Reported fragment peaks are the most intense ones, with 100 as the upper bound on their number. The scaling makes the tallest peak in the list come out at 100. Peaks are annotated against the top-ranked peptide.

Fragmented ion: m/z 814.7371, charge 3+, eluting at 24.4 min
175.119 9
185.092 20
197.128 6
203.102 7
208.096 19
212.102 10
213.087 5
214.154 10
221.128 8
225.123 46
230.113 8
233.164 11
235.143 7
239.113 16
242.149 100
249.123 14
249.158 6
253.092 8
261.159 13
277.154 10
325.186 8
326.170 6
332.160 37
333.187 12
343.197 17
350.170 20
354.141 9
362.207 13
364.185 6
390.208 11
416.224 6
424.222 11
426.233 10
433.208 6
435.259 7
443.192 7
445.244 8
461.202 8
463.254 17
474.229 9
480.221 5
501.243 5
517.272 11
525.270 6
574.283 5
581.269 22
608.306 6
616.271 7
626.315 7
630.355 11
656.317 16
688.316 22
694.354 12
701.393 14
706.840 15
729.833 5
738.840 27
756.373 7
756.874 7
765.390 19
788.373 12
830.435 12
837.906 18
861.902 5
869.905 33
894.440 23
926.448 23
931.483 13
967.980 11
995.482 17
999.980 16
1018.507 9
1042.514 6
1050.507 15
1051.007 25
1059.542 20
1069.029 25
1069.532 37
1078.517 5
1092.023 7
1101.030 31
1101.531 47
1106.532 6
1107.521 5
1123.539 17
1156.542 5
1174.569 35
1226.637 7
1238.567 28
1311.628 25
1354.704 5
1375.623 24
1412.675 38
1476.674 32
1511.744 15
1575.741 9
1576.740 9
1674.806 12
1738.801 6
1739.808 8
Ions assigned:
ion	m/z
y1 +R	175.119
y3 +GT	333.187
y4 +M(ox)	480.221
y5 +T	581.269
y6 +L	694.354
y7 +A	765.390
y8 +E	894.440
y9 +T	995.482
y10 +Q	1123.539
y11 +D	1238.567
y12 +H	1375.623
y12 2+	688.316
y13 +T	1476.674
y13 2+	738.840
y14 +V	1575.741
y14 2+	788.373
y15 +Y	1738.801
y15 2+	869.905
y16 2+ +I	926.448
y17 2+ +F	999.980
y18 2+ +T	1050.507
y19 2+ +T	1101.030
b2 +LQ	242.149
b3 +T	343.197
y4-CH4SO	416.224
y5-CH4SO	517.272
y6-CH4SO	630.355
y7-CH4SO	701.393
y8-CH4SO	830.435
y9-CH4SO	931.483
y10-CH4SO	1059.542
y11-CH4SO	1174.569
y12-CH4SO	1311.628
y12-CH4SO 2+	656.317
y13-CH4SO	1412.675
y13-CH4SO 2+	706.840
y13-H2O 2+	729.833
y14-CH4SO	1511.744
y14-CH4SO 2+	756.373
y15-CH4SO	1674.806
y15-CH4SO 2+	837.906
y17-CH4SO 2+	967.980
y18-CH4SO 2+	1018.507
y19-CH4SO 2+	1069.029
y19-H2O 2+	1092.023
y20-NH3 2+	1156.542
b2-NH3	225.123
b3-H2O	325.186
b3-NH3	326.170
b4-H2O	426.233
b5-NH3	574.283
a2	214.154
int(TT-H2O)	185.092
int(TT)	203.102
int(QT-H2O)	212.102
int(TF-CO)	221.128
int(QT)	230.113
int(FI-CO)	233.164
int(TH)	239.113
int(TF)	249.123
int(IY-CO)	249.158
int(HD)	253.092
int(FI)	261.159
int(IY)	277.154
int(TTF-H2O)	332.160
int(TTF)	350.170
int(THD)	354.141
int(TFI)	362.207
int(YVT)	364.185
int(FIY)	424.222
int(ALTM(ox))	433.208
int(TTFI)	463.254
int(YVTH)	501.243
int(TFIY)	525.270
y14-CH4SO 2+ isotope	756.874
y18 2+ isotope	1051.007
y19-CH4SO 2+ isotope	1069.532
y19 2+ isotope	1101.531
y14 isotope	1576.740
y15 isotope	1739.808
Sequence: LQTTFIYVTHDQTEALTM(ox)GTR (99%)
PTMs: oxidation on M18 | Calculated mass: 2441.1897 Da | Backbone bonds with an ion: 18 of 20 | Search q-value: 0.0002 | Protein match: ABC transporter related protein (Cthe_1862, A3DGK4) | Organism: Acetivibrio thermocellus | Precursor neutral mass: 2441.189 Da

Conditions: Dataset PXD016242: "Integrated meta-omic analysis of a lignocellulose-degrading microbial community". The sample: organism: SEM1b microbial consortium (Ruminiclostridium thermocellum, Coprothermobacter proteolyticus, Methanothermobacter thermautotrophicus and others); material: cells from culture; medium: spruce cellulose medium; time: 18 h. Digest: trypsin. Data were collected with HCD fragmentation on Q Exactive.